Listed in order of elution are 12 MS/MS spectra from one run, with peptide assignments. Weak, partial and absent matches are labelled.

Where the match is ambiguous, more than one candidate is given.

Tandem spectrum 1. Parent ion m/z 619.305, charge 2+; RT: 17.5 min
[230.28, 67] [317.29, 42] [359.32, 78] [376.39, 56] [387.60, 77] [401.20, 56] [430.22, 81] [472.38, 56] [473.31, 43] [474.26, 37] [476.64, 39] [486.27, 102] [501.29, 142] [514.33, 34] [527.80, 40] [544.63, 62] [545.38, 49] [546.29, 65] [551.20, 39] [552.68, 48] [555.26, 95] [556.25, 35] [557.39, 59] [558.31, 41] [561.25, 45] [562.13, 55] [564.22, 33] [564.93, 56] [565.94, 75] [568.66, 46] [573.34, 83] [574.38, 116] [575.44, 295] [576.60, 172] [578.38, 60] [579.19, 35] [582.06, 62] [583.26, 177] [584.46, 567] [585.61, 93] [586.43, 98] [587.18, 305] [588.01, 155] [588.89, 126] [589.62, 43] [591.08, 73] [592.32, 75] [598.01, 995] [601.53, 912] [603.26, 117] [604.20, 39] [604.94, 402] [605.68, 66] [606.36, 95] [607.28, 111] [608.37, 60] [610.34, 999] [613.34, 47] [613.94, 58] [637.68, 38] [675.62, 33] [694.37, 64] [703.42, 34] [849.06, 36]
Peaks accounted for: no ion series assigned
Peptide candidates: unassigned
Measured neutral mass: 1236.595 Da

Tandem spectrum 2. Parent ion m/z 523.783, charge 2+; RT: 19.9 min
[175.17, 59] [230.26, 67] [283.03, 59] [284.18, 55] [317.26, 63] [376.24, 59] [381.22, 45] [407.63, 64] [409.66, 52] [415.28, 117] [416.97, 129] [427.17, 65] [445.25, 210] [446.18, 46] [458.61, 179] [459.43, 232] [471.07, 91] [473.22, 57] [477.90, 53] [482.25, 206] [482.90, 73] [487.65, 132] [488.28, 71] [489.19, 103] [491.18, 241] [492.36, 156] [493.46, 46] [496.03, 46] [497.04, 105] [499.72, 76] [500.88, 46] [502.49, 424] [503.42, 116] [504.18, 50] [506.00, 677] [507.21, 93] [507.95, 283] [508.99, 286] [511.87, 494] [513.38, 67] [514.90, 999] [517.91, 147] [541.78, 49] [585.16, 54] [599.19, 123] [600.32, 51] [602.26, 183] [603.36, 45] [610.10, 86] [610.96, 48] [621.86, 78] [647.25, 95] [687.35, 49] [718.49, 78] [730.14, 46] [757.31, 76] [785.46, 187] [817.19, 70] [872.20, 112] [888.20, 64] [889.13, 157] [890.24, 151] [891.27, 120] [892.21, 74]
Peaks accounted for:
  175.17 y1
  602.26 y5
  317.26 b1
  445.25 b2
  599.19 b4
  785.46 b5
  488.28 y4-NH3
  585.16 y5-NH3
  427.17 b2-H2O
  514.90 p-H2O 2+
  446.18 b2 isotope
  600.32 b4 isotope
  603.36 y5 isotope
Peptide candidates:
#1 [+229.1629]-SQPGWSR - 0.55
Measured neutral mass: 1045.551 Da

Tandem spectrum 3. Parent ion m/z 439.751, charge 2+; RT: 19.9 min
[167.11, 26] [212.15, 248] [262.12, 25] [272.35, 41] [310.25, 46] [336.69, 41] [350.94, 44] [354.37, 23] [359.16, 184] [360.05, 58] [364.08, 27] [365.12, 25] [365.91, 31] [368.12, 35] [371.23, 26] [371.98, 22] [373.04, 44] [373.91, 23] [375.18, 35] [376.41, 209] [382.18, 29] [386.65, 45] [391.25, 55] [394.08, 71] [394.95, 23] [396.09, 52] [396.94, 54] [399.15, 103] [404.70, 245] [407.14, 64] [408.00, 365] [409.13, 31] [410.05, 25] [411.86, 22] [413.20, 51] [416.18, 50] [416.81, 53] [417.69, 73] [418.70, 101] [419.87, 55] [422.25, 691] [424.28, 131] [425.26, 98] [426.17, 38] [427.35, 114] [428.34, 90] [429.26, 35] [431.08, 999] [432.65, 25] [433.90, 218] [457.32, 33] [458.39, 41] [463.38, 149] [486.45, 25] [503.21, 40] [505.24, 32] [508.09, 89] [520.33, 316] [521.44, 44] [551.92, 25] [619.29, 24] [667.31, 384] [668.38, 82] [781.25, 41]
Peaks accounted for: no ion series assigned
Peptide candidates: unidentified
Measured neutral mass: 877.487 Da

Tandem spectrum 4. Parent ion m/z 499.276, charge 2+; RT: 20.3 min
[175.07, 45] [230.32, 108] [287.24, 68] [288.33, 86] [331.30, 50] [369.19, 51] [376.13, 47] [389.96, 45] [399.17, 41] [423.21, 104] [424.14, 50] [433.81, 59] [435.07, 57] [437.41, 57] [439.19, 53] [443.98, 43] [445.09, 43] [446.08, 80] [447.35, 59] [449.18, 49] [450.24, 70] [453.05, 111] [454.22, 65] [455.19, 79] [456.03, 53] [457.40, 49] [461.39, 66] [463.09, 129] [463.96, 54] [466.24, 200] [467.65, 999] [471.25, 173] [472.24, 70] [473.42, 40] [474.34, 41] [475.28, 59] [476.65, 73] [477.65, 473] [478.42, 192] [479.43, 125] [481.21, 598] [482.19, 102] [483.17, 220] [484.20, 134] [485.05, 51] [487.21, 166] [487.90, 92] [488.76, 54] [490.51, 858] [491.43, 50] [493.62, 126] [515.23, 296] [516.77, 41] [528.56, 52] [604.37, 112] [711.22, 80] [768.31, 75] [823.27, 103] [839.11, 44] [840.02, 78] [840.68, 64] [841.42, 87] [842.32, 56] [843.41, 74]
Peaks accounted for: no ion series assigned
Peptide candidates: no peptide assigned
Measured neutral mass: 996.537 Da

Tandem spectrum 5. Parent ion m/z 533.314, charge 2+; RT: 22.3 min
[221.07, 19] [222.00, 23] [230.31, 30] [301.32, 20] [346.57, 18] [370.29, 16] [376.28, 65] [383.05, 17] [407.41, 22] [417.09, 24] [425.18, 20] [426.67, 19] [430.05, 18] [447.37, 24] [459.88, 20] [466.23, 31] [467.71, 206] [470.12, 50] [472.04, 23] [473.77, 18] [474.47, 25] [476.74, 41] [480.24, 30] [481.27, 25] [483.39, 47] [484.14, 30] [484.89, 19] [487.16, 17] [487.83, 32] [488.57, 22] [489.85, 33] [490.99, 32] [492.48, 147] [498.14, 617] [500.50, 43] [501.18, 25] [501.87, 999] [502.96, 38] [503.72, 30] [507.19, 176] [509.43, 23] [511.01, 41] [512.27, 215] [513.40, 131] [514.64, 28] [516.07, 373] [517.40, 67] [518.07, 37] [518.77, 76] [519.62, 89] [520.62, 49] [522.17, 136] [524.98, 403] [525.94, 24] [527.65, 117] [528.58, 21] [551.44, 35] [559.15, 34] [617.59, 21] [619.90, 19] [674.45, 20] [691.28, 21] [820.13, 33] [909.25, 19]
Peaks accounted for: no ion series assigned
Peptide candidates: no peptide assigned
Measured neutral mass: 1064.613 Da

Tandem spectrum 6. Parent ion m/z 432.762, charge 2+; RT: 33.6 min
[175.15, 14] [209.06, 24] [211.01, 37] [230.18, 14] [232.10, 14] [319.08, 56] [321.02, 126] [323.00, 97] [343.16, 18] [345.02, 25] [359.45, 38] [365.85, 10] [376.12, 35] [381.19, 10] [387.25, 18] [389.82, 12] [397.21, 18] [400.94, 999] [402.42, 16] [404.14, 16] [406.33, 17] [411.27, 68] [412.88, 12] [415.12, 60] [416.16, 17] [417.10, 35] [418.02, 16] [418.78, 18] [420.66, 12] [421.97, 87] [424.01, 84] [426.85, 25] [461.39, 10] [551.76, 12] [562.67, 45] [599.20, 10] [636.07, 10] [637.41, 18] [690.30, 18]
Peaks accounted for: no ion series assigned
Peptide candidates: not identified
Measured neutral mass: 863.509 Da

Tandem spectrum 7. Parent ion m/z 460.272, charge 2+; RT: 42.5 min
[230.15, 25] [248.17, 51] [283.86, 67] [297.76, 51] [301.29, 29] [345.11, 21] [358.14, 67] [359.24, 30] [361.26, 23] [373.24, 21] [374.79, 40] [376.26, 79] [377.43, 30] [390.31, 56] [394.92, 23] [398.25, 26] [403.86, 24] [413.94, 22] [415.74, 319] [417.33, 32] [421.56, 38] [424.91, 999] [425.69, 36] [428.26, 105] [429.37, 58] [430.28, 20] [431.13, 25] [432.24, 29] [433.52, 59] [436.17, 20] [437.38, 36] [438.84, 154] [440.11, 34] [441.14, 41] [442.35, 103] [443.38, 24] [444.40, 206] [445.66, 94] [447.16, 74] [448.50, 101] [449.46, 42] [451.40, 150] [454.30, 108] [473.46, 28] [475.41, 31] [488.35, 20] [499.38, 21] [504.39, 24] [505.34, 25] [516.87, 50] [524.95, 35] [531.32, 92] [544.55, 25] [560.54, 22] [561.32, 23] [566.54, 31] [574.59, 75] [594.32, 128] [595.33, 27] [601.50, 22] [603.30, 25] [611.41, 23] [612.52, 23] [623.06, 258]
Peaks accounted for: no ion series assigned
Peptide candidates: unknown
Measured neutral mass: 918.529 Da

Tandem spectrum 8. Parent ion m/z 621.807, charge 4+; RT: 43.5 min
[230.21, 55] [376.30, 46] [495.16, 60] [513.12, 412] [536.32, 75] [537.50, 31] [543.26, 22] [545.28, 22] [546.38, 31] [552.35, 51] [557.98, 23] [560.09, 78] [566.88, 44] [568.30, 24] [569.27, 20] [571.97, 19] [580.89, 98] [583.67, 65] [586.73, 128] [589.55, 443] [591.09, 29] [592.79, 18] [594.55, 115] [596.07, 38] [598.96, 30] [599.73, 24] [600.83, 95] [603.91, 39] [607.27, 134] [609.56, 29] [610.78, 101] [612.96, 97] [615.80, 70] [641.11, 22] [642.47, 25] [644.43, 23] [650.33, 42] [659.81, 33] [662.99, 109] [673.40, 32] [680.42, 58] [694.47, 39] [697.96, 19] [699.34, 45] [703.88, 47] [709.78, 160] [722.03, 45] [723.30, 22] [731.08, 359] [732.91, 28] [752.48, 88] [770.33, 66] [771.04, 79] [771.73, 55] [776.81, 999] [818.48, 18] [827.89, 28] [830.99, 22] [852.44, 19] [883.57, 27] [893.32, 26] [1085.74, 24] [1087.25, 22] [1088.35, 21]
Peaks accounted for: no ion series assigned
Peptide candidates: unidentified
Measured neutral mass: 2483.199 Da

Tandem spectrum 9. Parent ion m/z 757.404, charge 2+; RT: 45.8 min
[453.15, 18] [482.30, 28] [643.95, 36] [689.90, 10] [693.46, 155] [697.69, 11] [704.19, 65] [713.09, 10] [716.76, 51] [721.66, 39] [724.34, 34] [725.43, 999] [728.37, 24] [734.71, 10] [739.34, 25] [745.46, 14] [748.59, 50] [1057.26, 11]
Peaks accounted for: no ion series assigned
Peptide candidates: none found
Measured neutral mass: 1512.793 Da

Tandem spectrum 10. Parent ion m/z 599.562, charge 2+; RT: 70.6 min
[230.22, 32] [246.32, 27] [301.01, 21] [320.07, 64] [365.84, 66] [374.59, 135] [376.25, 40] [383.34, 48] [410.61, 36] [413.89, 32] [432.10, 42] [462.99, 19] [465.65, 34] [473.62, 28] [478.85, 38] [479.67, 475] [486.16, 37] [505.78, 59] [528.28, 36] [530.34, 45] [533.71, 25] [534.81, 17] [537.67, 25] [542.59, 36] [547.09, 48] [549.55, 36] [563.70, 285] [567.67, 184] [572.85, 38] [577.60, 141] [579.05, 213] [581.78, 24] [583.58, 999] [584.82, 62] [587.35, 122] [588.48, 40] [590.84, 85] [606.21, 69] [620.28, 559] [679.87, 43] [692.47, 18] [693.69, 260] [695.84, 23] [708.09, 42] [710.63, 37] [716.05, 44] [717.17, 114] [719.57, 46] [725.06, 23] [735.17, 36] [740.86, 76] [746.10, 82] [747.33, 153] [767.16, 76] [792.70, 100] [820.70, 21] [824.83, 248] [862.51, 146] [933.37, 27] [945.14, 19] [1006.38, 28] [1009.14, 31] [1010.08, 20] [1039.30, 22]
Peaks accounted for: no ion series assigned
Peptide candidates: unknown
Measured neutral mass: 1197.109 Da

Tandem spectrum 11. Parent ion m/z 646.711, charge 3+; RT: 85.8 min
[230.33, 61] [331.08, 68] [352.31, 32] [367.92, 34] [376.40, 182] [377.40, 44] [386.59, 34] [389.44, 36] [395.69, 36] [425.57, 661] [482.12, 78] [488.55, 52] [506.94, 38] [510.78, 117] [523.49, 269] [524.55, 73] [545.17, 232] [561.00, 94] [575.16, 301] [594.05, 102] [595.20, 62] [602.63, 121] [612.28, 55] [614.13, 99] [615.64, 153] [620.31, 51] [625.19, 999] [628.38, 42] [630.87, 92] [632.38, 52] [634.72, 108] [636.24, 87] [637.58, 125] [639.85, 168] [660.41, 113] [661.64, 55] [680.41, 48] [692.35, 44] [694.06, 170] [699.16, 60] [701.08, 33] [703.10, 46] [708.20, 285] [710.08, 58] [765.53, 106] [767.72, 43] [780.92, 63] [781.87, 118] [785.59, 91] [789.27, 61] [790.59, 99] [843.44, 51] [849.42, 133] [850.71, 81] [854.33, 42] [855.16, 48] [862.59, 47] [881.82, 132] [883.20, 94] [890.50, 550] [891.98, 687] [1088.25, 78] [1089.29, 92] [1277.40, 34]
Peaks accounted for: no ion series assigned
Peptide candidates: no reliable match
Measured neutral mass: 1937.111 Da

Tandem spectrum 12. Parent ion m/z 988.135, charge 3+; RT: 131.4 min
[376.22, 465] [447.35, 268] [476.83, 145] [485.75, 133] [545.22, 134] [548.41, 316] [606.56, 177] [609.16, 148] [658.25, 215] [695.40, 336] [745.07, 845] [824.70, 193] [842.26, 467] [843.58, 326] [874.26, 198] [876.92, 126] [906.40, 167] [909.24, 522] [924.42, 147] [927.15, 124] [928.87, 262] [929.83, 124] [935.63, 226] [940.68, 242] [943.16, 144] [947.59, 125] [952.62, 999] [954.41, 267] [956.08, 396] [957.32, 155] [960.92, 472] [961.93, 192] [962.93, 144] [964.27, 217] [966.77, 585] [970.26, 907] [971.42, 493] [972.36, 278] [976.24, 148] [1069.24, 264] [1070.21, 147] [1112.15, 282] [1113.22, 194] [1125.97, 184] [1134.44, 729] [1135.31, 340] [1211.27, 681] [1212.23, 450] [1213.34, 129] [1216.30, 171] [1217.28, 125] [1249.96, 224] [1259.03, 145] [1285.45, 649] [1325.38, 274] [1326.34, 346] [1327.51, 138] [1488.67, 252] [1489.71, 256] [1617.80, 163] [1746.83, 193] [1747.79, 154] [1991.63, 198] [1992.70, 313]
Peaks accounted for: no ion series assigned
Peptide candidates: none found
Measured neutral mass: 2961.383 Da

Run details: Sample source (organism): Homo sapiens. Sample details: run type: fraction series; material: hiPSC-derived pancreatic endocrine cells and adult pancreatic islets (mixed in TMT pool); extract: basic pH reversed-phase peptide fraction. Proteins were digested with trypsin. Instrument: Orbitrap Fusion (fragmentation by CID). Fragments were measured at unit resolution, so match them within 0.5 m/z.